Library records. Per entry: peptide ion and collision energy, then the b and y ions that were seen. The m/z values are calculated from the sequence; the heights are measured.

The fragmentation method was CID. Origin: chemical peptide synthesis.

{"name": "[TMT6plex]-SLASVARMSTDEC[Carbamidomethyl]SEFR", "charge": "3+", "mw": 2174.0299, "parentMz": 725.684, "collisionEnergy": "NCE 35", "ms2": [[317.202,4,"b1"],[322.187,33,"y2"],[349.650,2,"y5(2+)"],[414.171,3,"y6(2+)"],[430.286,4,"b2"],[451.230,2,"y3"],[457.785,11,"b7(2+)"],[471.685,1,"y7(2+)"],[501.323,4,"b3"],[523.305,2,"b8(2+)"],[538.262,3,"y4"],[565.725,2,"y9(2+)"],[566.821,6,"b9(2+)"],[588.355,10,"b4"],[617.345,10,"b10(2+)"],[631.245,3,"y10(2+)"],[674.858,86,"b11(2+)"],[687.424,11,"b5"],[698.293,22,"y5"],[709.295,17,"y11(2+)"],[739.380,19,"b12(2+)"],[744.814,1,"y12(2+)"],[758.461,7,"b6"],[794.348,3,"y13(2+)"],[819.395,9,"b13(2+)"],[827.335,44,"y6"],[837.864,3,"y14(2+)"],[862.911,15,"b14(2+)"],[873.383,9,"y15(2+)"],[914.562,9,"b7"],[927.432,100,"b15(2+)"],[929.925,10,"y16(2+)"],[942.362,7,"y7"],[1000.966,24,"b16(2+)"],[1043.410,4,"y8"],[1045.603,1,"b8"],[1130.442,6,"y9"],[1132.635,1,"b9"],[1261.482,5,"y10"]]}

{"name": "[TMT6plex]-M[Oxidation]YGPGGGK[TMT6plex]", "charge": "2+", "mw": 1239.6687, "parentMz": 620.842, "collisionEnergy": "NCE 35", "ms2": [[274.174,1,"y4(2+)"],[322.700,2,"y5(2+)"],[351.211,1,"y6(2+)"],[376.276,27,"y1"],[377.206,46,"b1"],[432.742,3,"y7(2+)"],[433.297,15,"y2"],[490.319,15,"y3"],[540.269,34,"b2"],[547.340,13,"y4"],[597.290,51,"b3"],[644.393,74,"y5"],[694.343,8,"b4"],[701.414,60,"y6"],[751.365,8,"b5"],[808.386,8,"b6"],[864.478,100,"y7"],[865.408,31,"b7"]]}

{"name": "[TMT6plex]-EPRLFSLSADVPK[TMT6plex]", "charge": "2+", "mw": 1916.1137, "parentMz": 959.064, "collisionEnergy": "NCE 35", "ms2": [[359.213,7,"b1"],[376.276,23,"y1"],[473.328,42,"y2"],[536.821,3,"b7(2+)"],[572.397,40,"y3"],[612.367,3,"b3"],[673.369,16,"b10(2+)"],[687.424,2,"y4"],[722.904,3,"b11(2+)"],[725.451,2,"b4"],[758.461,2,"y5"],[771.430,16,"b12(2+)"],[779.961,100,"y12(2+)"],[845.493,6,"y6"],[872.519,5,"b5"],[1045.609,3,"y8"],[1072.635,3,"b7"],[1159.667,1,"b8"],[1230.704,3,"b9"],[1305.762,2,"y10"],[1345.731,90,"b10"],[1444.800,21,"b11"],[1541.853,3,"b12"],[1558.915,3,"y12"]]}

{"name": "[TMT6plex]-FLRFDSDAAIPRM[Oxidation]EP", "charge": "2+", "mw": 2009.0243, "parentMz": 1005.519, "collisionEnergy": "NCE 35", "ms2": [[645.302,7,"y5"],[809.949,7,"b12(2+)"],[883.466,20,"b13(2+)"],[900.461,60,"y8"],[908.519,73,"b5"],[947.988,73,"b14(2+)"],[1102.520,33,"y10"],[1110.578,100,"b7"],[1365.736,20,"b10"]]}

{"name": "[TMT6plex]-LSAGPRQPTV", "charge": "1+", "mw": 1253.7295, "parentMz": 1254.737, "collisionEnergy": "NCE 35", "ms2": [[430.286,15,"b2"],[501.323,26,"b3"],[558.345,25,"b4"],[600.346,2,"y5"],[655.398,4,"b5"],[697.399,12,"y6"],[754.421,16,"y7"],[811.499,100,"b6"],[825.458,19,"y8"],[912.490,18,"y9"],[939.557,54,"b7"],[1036.610,3,"b8"],[1137.658,25,"b9"]]}

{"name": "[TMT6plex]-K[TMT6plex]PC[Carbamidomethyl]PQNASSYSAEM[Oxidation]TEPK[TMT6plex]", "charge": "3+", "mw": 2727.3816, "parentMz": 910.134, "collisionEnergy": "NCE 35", "ms2": [[376.276,9,"y1"],[422.759,2,"b3(2+)"],[473.328,91,"y2"],[535.315,7,"b5(2+)"],[569.287,2,"y8(2+)"],[587.428,36,"b1"],[592.337,20,"b6(2+)"],[602.371,15,"y3"],[627.855,27,"b7(2+)"],[671.371,13,"b8(2+)"],[684.481,4,"b2"],[703.419,29,"y4"],[714.887,25,"b9(2+)"],[773.369,4,"y12(2+)"],[796.419,35,"b10(2+)"],[839.935,51,"b11(2+)"],[844.512,5,"b3"],[850.454,20,"y5"],[875.453,42,"b12(2+)"],[894.420,5,"y14(2+)"],[939.975,62,"b13(2+)"],[942.946,4,"y15(2+)"],[979.497,18,"y6"],[1013.492,35,"b14(2+)"],[1022.961,4,"y16(2+)"],[1050.534,15,"y7"],[1064.016,25,"b15(2+)"],[1069.623,4,"b5"],[1071.488,16,"y17(2+)"],[1128.537,100,"b16(2+)"],[1137.566,15,"y8"],[1177.064,4,"b17(2+)"],[1183.666,4,"b6"],[1254.703,9,"b7"],[1300.629,5,"y9"],[1341.735,5,"b8"],[1387.661,5,"y10"],[1428.767,2,"b9"],[1474.693,4,"y11"],[1591.830,4,"b10"],[1749.899,2,"b12"]]}

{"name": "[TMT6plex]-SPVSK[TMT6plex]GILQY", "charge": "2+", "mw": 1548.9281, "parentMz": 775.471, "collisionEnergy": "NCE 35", "ms2": [[310.140,1,"y2"],[317.202,19,"b1"],[479.310,10,"b5(2+)"],[507.821,18,"b6(2+)"],[513.323,6,"b3"],[564.363,47,"b7(2+)"],[600.355,4,"b4"],[617.374,10,"y9(2+)"],[620.905,71,"b8(2+)"],[684.934,100,"b9(2+)"],[950.587,5,"y6"],[957.613,3,"b5"],[1014.635,2,"b6"],[1037.619,11,"y7"],[1127.719,8,"b7"],[1233.740,42,"y9"],[1240.803,7,"b8"]]}

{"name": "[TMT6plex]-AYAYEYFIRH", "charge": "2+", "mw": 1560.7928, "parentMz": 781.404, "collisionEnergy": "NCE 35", "ms2": [[301.207,8,"b1"],[312.178,2,"y2"],[464.271,9,"b2"],[535.308,12,"b3"],[572.330,3,"y4"],[698.371,9,"b4"],[703.869,100,"b9(2+)"],[735.394,25,"y5"],[827.414,34,"b5"],[864.436,6,"y6"],[990.477,14,"b6"],[1027.500,9,"y7"],[1098.537,10,"y8"],[1137.545,14,"b7"],[1250.630,8,"b8"],[1261.600,12,"y9"],[1406.731,12,"b9"]]}